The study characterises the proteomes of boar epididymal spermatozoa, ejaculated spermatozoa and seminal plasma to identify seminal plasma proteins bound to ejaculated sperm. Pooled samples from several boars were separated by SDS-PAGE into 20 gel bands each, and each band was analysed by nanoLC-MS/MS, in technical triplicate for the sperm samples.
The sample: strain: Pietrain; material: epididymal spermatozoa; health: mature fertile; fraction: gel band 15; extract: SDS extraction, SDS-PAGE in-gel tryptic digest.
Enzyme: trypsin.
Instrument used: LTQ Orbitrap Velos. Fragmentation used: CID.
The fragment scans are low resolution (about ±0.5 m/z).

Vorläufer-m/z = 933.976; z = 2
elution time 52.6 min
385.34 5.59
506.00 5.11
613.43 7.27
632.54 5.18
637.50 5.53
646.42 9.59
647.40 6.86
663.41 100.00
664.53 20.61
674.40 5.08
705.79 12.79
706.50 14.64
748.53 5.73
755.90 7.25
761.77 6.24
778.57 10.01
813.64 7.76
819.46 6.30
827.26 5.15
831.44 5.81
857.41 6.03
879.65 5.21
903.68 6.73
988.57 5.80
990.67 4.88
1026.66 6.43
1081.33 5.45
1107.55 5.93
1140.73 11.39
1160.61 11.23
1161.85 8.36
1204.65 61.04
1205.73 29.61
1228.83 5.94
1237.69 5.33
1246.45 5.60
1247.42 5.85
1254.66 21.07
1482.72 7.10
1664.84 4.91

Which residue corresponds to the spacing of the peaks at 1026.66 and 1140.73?
For a gap of 114.07, the match is asparagine (N), with residue mass 114.04.

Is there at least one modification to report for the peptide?
No, there is none to report.

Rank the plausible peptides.
TILERNNFTDFNNIR (confident, 99%)

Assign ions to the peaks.
y5 663.41; b10 1204.65; b10 isotope 1205.73; y10 1254.66; y5 isotope 664.53; y11 2+ 705.79; y9 1140.73; y6 778.57; y5-NH3 646.42; b5 613.43; y8 1026.66; b8 988.57; y3-NH3 385.34; y10-NH3 1237.69; y13 2+ 827.26; a14 1664.84

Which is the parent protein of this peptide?
Adenosine 5'-monophosphoramidase HINT3 (HINT3, A0A8D0JUM2), residues 116 to 130.

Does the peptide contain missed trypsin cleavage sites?
The number of missed sites is 1: after R5.

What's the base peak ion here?
m/z 663.41 corresponds to y5, i.e. the last 5 residues (FNNIR), charge 1+.

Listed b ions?
b5, b8 and b10.